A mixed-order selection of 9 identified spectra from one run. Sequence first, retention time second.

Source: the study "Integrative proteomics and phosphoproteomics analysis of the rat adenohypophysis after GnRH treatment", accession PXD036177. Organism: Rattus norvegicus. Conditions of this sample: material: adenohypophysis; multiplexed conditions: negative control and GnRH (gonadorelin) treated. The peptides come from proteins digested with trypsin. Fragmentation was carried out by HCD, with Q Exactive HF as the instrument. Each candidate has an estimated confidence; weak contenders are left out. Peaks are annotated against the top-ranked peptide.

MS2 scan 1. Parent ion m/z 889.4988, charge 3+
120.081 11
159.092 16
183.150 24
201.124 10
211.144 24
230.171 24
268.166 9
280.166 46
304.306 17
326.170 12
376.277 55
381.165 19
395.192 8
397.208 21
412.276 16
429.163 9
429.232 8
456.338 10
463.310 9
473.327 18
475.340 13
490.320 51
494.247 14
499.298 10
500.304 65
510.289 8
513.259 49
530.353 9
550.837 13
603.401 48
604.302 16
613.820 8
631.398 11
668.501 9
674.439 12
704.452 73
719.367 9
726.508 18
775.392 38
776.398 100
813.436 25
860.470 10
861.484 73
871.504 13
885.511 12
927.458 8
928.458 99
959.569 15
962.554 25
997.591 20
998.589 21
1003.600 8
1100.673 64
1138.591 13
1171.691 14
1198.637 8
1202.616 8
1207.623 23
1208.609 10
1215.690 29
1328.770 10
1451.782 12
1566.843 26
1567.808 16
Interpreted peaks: y1 = 376.277, y2 = 490.320, y3 = 603.401, y4 = 704.452, y6 = 1003.600, y7 = 1100.673, y7++ = 550.837, y8 = 1215.690, y9 = 1328.770, b3 = 500.304, b6 = 813.436, b7 = 928.458, b9 = 1138.591, b12 = 1451.782, b13 = 1566.843, b10-H2O = 1207.623, b10-NH3 = 1208.609, int(PL-CO) = 183.150, int(LS) = 201.124, int(PL) = 211.144, int(DPL) = 326.170, int(PTDD) = 429.163, int(SLLD) = 429.232, W immonium = 159.092, intact tag = 230.171
Match: [TMT6plex]-AAQPTDDPLSLLDPLWTLNK[TMT6plex]
Estimated probability: 0.99
Runners-up: none
tR = 56.8 min

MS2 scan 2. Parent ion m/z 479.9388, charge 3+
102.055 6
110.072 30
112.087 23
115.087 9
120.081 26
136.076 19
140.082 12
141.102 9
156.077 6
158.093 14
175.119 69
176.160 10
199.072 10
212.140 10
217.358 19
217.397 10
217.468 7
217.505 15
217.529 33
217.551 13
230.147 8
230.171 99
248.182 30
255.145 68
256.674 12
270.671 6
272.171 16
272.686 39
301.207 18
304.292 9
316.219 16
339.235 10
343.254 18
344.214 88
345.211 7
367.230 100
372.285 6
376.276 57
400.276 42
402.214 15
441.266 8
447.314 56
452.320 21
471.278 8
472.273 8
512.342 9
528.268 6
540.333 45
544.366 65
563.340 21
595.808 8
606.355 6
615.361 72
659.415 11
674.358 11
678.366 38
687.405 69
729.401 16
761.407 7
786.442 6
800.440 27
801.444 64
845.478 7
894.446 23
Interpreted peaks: y1 = 376.276, y2 = 447.314, y3 = 544.366, y3++ = 272.686, b1 = 301.207, b2 = 400.276, b3 = 563.340, b4 = 678.366, b6 = 894.446, b5-H2O = 761.407, a2 = 372.285, Y immonium = 136.076, intact tag = 230.171
Match: [TMT6plex]-AVYDTDPAK[TMT6plex]
Estimated probability: 0.99
Runners-up: none
tR = 25.6 min

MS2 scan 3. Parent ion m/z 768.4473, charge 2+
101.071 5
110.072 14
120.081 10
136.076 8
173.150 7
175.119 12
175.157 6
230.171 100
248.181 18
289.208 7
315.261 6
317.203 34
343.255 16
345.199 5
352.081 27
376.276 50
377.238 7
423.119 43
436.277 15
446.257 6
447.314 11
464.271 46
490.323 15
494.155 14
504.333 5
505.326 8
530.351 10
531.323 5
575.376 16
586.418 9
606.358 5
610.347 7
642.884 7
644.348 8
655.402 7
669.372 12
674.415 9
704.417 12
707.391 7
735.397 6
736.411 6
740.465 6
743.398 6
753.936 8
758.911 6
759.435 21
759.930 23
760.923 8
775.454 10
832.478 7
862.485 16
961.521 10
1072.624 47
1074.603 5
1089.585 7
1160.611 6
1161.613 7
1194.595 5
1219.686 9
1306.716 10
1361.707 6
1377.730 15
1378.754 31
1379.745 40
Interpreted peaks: y1 = 376.276, y2 = 447.314, y3 = 575.376, y4 = 704.417, y5 = 775.454, y6 = 862.485, y8 = 1072.624, y9 = 1219.686, y9++ = 610.347, b1 = 317.203, b2 = 464.271, b4 = 674.415, b6 = 832.478, b7 = 961.521, b8 = 1089.585, b9 = 1160.611, b2-H2O = 446.257, a1 = 289.208, a2 = 436.277, prec-H2O++ = 759.435, prec-NH3++ = 759.930, Q immonium = 101.071, F immonium = 120.081, intact tag = 230.171, b9 M+1 = 1161.613
Match: [TMT6plex]-SFPLSAEQAK[TMT6plex]
Estimated probability: 0.99
Runners-up: none
tR = 35.7 min

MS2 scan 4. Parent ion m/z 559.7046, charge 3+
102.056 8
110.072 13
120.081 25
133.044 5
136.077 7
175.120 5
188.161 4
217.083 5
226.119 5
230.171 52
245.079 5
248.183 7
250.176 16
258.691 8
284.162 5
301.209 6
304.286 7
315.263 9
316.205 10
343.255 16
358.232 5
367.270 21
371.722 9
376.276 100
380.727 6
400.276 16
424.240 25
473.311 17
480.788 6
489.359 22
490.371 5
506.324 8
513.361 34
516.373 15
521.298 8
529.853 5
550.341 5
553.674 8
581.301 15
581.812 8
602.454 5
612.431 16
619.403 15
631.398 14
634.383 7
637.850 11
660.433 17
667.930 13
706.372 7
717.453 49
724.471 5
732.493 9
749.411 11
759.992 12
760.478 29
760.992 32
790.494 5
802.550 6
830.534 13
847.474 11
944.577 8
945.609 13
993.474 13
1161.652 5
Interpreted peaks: y1 = 376.276, y2++ = 367.270, y4 = 945.609, y4++ = 473.311, y5++ = 529.853, y7++ = 667.930, b1 = 343.255, b2 = 506.324, b3 = 619.403, b4 = 732.493, b6 = 944.577, y3-H2O = 830.534, a1 = 315.263, Y immonium = 136.077, intact tag = 230.171
Match: [TMT6plex]-IYLLPDK[TMT6plex]K[TMT6plex]
Estimated probability: 0.99
Runners-up: none
tR = 43.6 min

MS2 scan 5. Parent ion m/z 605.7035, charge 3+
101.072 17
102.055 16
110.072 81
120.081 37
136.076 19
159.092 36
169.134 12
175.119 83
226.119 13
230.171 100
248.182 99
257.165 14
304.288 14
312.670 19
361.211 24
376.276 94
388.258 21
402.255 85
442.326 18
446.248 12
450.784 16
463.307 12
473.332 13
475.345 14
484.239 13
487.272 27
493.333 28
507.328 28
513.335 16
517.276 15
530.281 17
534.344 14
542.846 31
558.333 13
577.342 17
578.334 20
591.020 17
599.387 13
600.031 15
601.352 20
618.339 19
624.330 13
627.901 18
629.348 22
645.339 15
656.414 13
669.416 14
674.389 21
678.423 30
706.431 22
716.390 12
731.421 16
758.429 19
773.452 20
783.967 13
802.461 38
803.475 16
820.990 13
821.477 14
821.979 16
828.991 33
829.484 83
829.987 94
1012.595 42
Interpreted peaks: y1 = 175.119, y5 = 618.339, y6 = 731.421, y7 = 802.461, y9 = 1012.595, b3++ = 402.255, b4++ = 450.784, b5++ = 507.328, b6++ = 542.846, b7++ = 599.387, b8++ = 627.901, b9++ = 678.423, b11++ = 820.990, y2-NH3 = 257.165, b9-H2O++ = 669.416, prec-NH3+++ = 600.031, E immonium = 102.055, W immonium = 159.092, intact tag = 230.171
Match: [TMT6plex]-SK[TMT6plex]EPIALGTWVR
Estimated probability: 0.99
Runners-up: none
tR = 42.4 min

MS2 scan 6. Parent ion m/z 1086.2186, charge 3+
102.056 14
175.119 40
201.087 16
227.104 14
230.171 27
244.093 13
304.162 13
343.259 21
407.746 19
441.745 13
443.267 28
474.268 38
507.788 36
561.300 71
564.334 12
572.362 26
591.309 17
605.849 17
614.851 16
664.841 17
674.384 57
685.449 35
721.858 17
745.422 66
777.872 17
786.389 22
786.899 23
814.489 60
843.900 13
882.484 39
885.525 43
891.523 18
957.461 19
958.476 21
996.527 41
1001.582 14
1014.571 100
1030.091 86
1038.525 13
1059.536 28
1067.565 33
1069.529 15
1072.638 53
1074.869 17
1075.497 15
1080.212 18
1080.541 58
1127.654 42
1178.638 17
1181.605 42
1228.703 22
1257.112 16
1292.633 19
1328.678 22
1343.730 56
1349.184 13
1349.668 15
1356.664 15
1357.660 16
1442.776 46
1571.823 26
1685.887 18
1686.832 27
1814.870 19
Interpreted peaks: y1 = 175.119, y2 = 304.162, y4 = 474.268, y5 = 561.300, y6 = 674.384, y7 = 745.422, y8 = 882.484, y8++ = 441.745, y9 = 996.527, y10 = 1067.565, y11 = 1181.605, y11++ = 591.309, y12 = 1328.678, y12++ = 664.841, y13++ = 721.858, y14++ = 786.389, y15++ = 843.900, y17++ = 957.461, b1 = 343.259, b3 = 572.362, b4 = 685.449, b5 = 814.489, b6 = 885.525, b7 = 1014.571, b8 = 1127.654, b9 = 1228.703, b10 = 1343.730, b13 = 1685.887, y14-NH3++ = 777.872, prec-H2O+++ = 1080.212, prec-NH3+++ = 1080.541, int(EA) = 201.087, int(QD) = 244.093, E immonium = 102.056, intact tag = 230.171
Match: [TMT6plex]-LTQLEAELTDVQDENFNANHALSGLER
Estimated probability: 0.99
Runners-up: none
tR = 49.6 min

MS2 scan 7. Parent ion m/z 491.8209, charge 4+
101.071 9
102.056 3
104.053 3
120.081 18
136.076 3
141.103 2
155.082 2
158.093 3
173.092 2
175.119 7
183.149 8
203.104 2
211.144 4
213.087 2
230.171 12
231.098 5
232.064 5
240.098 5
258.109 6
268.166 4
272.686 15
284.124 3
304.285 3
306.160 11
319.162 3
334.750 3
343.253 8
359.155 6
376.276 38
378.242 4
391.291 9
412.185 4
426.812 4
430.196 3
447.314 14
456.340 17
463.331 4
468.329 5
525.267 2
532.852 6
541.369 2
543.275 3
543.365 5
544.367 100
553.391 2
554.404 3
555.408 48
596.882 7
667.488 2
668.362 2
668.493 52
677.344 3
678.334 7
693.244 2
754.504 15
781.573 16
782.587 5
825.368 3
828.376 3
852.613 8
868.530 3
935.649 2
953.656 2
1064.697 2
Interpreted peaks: y1 = 376.276, y2 = 447.314, y3 = 544.367, y3++ = 272.686, y5 = 754.504, b1 = 343.253, b2 = 456.340, b3 = 555.408, b4 = 668.493, b5 = 781.573, b6 = 852.613, b7 = 953.656, b7-H2O = 935.649, b8-H2O = 1064.697, int(AT-H2O) = 155.082, int(AT) = 173.092, int(PL-CO) = 183.149, int(TE-CO) = 203.104, int(PL) = 211.144, int(TE-H2O) = 213.087, int(TE) = 231.098, int(EQ-H2O) = 240.098, int(EQ) = 258.109, int(TEQ) = 359.155, int(ATEQ) = 430.196, Q immonium = 101.071, E immonium = 102.056, intact tag = 230.171
Match: [TMT6plex]-LLVILATEQPLPAK[TMT6plex]
Estimated probability: 0.99
Runners-up: none
tR = 53.6 min

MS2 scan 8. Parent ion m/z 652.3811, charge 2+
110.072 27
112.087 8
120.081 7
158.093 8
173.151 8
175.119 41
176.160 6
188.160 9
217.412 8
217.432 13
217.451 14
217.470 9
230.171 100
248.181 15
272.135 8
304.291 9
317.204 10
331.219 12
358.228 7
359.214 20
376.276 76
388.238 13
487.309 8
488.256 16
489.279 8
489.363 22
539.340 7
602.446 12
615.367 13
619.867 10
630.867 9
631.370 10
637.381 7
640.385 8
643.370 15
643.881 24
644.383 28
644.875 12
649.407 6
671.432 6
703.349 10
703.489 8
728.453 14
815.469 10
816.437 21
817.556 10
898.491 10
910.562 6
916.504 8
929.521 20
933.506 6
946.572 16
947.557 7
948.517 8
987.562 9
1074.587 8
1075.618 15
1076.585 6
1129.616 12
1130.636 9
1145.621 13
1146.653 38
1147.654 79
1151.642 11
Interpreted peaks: y1 = 175.119, y4 = 489.279, y9 = 987.562, b1 = 317.204, b2 = 388.238, b3 = 487.309, b4 = 615.367, b5 = 728.453, b6 = 815.469, y1-NH3 = 158.093, y2-NH3 = 272.135, b7-H2O = 910.562, prec-H2O++ = 643.370, R-NH3 immonium = 112.087, intact tag = 230.171
Match: [TMT6plex]-SAVQLSLSNR
Estimated probability: 0.99
Runners-up: none
Probable second peptide in the scan: [TMT6plex]-EENTLLK[TMT6plex]/2 at m/z 652.90, with y1 = 376.276, b2 = 488.256, y2 = 489.363, y3 = 602.446, b4 = 703.349, y4 = 703.489, b6 = 929.521, y6 = 946.572
tR = 28.4 min

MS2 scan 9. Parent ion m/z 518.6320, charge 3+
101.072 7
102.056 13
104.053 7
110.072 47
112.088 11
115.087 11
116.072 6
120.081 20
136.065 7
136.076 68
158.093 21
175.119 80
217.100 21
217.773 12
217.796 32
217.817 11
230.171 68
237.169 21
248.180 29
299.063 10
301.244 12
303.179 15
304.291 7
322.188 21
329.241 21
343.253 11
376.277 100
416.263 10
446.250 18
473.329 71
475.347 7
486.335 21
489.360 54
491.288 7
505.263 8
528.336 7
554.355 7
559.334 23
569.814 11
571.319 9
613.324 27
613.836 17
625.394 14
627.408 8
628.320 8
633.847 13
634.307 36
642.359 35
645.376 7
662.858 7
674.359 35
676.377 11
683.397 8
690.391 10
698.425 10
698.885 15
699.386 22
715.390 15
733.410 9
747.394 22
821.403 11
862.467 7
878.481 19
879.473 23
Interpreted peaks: y1 = 175.119, y4 = 416.263, y6 = 642.359, y11++ = 613.324, b1 = 329.241, b3 = 554.355, b4 = 625.394, b8++ = 569.814, b10++ = 633.847, b11++ = 690.391, y1-NH3 = 158.093, a1 = 301.244, Q immonium = 101.072, E immonium = 102.056, M immonium = 104.053, R-NH3 immonium = 112.088, intact tag = 230.171
Match: [TMT6plex]-VPQAMRPEAGLR
Estimated probability: 0.99
Runners-up: none
tR = 26.2 min